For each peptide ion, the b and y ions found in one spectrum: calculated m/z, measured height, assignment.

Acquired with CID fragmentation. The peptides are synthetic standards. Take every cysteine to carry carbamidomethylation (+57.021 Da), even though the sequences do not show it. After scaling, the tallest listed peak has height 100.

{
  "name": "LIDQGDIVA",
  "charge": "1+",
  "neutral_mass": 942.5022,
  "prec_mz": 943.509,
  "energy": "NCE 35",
  "msms": [[470.261,3.0,"b4"],[527.282,2.0,"b5"],[602.314,4.0,"y6"],[642.309,15.0,"b6"],[717.341,6.0,"y7"],[755.393,61.0,"b7"],[830.425,9.0,"y8"],[854.462,100.0,"b8"]]
}

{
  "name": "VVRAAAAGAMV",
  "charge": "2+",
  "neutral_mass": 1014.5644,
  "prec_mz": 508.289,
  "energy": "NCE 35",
  "msms": [[249.127,17.0,"y2"],[320.164,2.0,"y3"],[355.245,3.0,"b3"],[377.185,5.0,"y4"],[384.230,24.0,"b9²⁺"],[426.282,1.0,"b4"],[448.222,6.0,"y5"],[449.750,100.0,"b10²⁺"],[458.755,1.0,"y10²⁺"],[497.319,4.0,"b5"],[519.260,2.0,"y6"],[568.357,7.0,"b6"],[639.394,12.0,"b7"],[661.334,2.0,"y8"],[696.415,4.0,"b8"],[767.452,64.0,"b9"],[817.435,4.0,"y9"],[898.493,12.0,"b10"]]
}

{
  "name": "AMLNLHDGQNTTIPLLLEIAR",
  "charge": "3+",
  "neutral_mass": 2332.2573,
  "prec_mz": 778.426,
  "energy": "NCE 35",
  "msms": [[359.240,2.0,"y3"],[462.797,24.0,"y8²⁺"],[488.283,8.0,"y4"],[519.340,4.0,"y9²⁺"],[547.756,2.0,"b10²⁺"],[598.280,6.0,"b11²⁺"],[601.367,9.0,"y5"],[648.804,8.0,"b12²⁺"],[677.409,2.0,"y12²⁺"],[680.355,2.0,"b6"],[705.346,27.0,"b13²⁺"],[714.451,7.0,"y6"],[741.438,2.0,"y13²⁺"],[753.872,2.0,"b14²⁺"],[769.949,3.0,"y14²⁺"],[810.414,1.0,"b15²⁺"],[827.535,3.0,"y7"],[866.956,6.0,"b16²⁺"],[923.498,5.0,"b17²⁺"],[924.588,100.0,"y8"],[980.462,2.0,"b9"],[988.019,3.0,"b18²⁺"],[1009.555,1.0,"y18²⁺"],[1037.672,9.0,"y9"],[1044.562,5.0,"b19²⁺"],[1066.097,1.0,"y19²⁺"],[1080.080,3.0,"b20²⁺"],[1138.719,5.0,"y10"],[1195.552,1.0,"b11"],[1296.600,3.0,"b12"],[1409.684,12.0,"b13"]]
}

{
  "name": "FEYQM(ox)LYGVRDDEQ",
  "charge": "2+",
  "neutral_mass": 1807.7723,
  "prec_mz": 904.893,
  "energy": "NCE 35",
  "msms": [[277.118,1.0,"b2"],[440.182,3.0,"b3"],[506.173,1.0,"y4"],[568.240,2.0,"b4"],[662.274,44.0,"y5"],[685.306,3.0,"y11²⁺"],[709.824,1.0,"b11²⁺"],[715.276,5.0,"b5"],[761.342,6.0,"y6"],[766.838,19.0,"y12²⁺"],[767.338,16.0,"b12²⁺"],[818.364,44.0,"y7"],[828.360,8.0,"b6"],[831.359,100.0,"y13²⁺"],[981.427,23.0,"y8"],[991.423,15.0,"b7"],[1048.444,4.0,"b8"],[1094.511,9.0,"y9"],[1147.513,21.0,"b9"],[1241.547,9.0,"y10"],[1303.614,5.0,"b10"],[1369.605,3.0,"y11"],[1418.641,2.0,"b11"],[1532.669,2.0,"y12"],[1533.668,6.0,"b12"],[1662.710,5.0,"b13"]]
}

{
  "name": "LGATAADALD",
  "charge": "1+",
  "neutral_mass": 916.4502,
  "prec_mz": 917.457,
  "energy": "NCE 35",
  "msms": [[414.235,5.3,"b5"],[485.272,9.5,"b6"],[504.230,2.1,"y5"],[575.267,3.2,"y6"],[600.299,21.1,"b7"],[671.336,44.2,"b8"],[676.315,3.2,"y7"],[747.352,5.3,"y8"],[784.420,100.0,"b9"]]
}

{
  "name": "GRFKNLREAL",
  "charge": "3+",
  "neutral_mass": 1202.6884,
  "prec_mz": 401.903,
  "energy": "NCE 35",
  "msms": [[132.102,8.0,"y1"],[203.139,2.0,"y2"],[214.130,5.0,"b2"],[245.150,3.0,"b4²⁺"],[302.172,7.0,"b5²⁺"],[358.208,27.0,"y6²⁺"],[361.198,4.0,"b3"],[436.764,9.0,"b7²⁺"],[488.283,15.0,"y4"],[489.293,23.0,"b4"],[495.790,3.0,"y8²⁺"],[501.286,14.0,"b8²⁺"],[536.804,100.0,"b9²⁺"],[601.367,19.0,"y5"],[603.336,2.0,"b5"],[715.410,7.0,"y6"],[716.420,3.0,"b6"]]
}

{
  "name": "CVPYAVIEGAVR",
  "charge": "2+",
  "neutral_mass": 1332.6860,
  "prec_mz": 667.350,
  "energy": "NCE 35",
  "msms": [[260.106,22.0,"b2"],[274.187,1.0,"y2"],[402.246,7.0,"y4"],[520.222,1.0,"b4"],[531.289,6.0,"y5"],[537.801,74.0,"y10²⁺"],[591.260,5.0,"b5"],[644.373,12.0,"y6"],[690.328,5.0,"b6"],[743.441,9.0,"y7"],[803.412,3.0,"b7"],[814.478,6.0,"y8"],[932.455,4.0,"b8"],[977.541,2.0,"y9"],[1060.513,1.0,"b10"],[1074.594,100.0,"y10"],[1159.582,2.0,"b11"]]
}

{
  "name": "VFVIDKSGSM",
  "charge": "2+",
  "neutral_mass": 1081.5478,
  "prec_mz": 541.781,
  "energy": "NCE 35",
  "msms": [[237.090,2.0,"y2"],[247.144,47.0,"b2"],[255.123,1.0,"y5²⁺"],[346.213,28.0,"b3"],[381.144,2.0,"y4"],[395.229,3.0,"b7²⁺"],[418.713,8.0,"y8²⁺"],[423.740,16.0,"b8²⁺"],[459.297,13.0,"b4"],[467.256,2.0,"b9²⁺"],[492.247,8.0,"y9²⁺"],[509.239,9.0,"y5"],[574.324,4.0,"b5"],[624.266,43.0,"y6"],[702.419,3.0,"b6"],[737.350,78.0,"y7"],[789.451,2.0,"b7"],[836.418,100.0,"y8"],[846.472,3.0,"b8"],[933.504,7.0,"b9"],[983.487,3.0,"y9"]]
}

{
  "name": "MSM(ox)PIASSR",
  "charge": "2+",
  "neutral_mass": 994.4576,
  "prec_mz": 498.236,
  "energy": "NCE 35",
  "msms": [[219.080,2.0,"b2"],[262.151,2.0,"y2"],[349.183,8.0,"y3"],[366.115,16.0,"b3"],[389.200,38.0,"y7²⁺"],[420.220,10.0,"y4"],[432.716,8.0,"y8²⁺"],[533.304,2.0,"y5"],[576.252,4.0,"b5"],[630.357,100.0,"y6"],[647.289,3.0,"b6"],[734.321,1.0,"b7"],[777.392,7.0,"y7"],[864.424,6.0,"y8"]]
}

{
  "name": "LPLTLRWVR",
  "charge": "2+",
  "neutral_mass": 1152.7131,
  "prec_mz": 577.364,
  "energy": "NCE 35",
  "msms": [[175.119,26.0,"y1"],[211.144,16.0,"b2"],[274.187,5.0,"y2"],[324.228,5.0,"b3"],[365.230,3.0,"y5²⁺"],[415.753,13.0,"y6²⁺"],[425.276,8.0,"b4"],[440.774,3.0,"b7²⁺"],[460.267,29.0,"y3"],[472.295,21.0,"y7²⁺"],[490.308,22.0,"b8²⁺"],[520.822,100.0,"y8²⁺"],[538.360,10.0,"b5"],[616.368,5.0,"y4"],[694.461,19.0,"b6"],[729.452,7.0,"y5"],[830.500,13.0,"y6"],[880.540,12.0,"b7"],[943.584,10.0,"y7"],[979.609,92.0,"b8"],[1040.636,2.0,"y8"]]
}

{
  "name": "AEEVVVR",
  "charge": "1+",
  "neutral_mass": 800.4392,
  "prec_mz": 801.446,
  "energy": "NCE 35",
  "msms": [[274.187,2.0,"y2"],[330.130,14.0,"b3"],[373.256,3.0,"y3"],[429.198,22.0,"b4"],[472.324,56.0,"y4"],[528.266,15.0,"b5"],[601.367,100.0,"y5"],[627.335,6.0,"b6"],[730.409,3.0,"y6"]]
}

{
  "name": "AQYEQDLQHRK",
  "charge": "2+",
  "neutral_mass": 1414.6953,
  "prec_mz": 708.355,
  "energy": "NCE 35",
  "msms": [[200.103,2.0,"b2"],[303.214,7.0,"y2"],[363.166,13.0,"b3"],[398.725,2.0,"y6²⁺"],[440.273,35.0,"y3"],[462.754,6.0,"y7²⁺"],[492.209,8.0,"b4"],[527.275,6.0,"y8²⁺"],[557.252,2.0,"b9²⁺"],[568.331,19.0,"y4"],[608.807,100.0,"y9²⁺"],[620.267,6.0,"b5"],[635.302,70.0,"b10²⁺"],[672.836,10.0,"y10²⁺"],[681.415,87.0,"y5"],[735.294,13.0,"b6"],[796.442,28.0,"y6"],[848.378,8.0,"b7"],[924.501,33.0,"y7"],[976.437,6.0,"b8"],[1053.544,19.0,"y8"],[1113.496,13.0,"b9"],[1216.607,29.0,"y9"],[1269.597,2.0,"b10"]]
}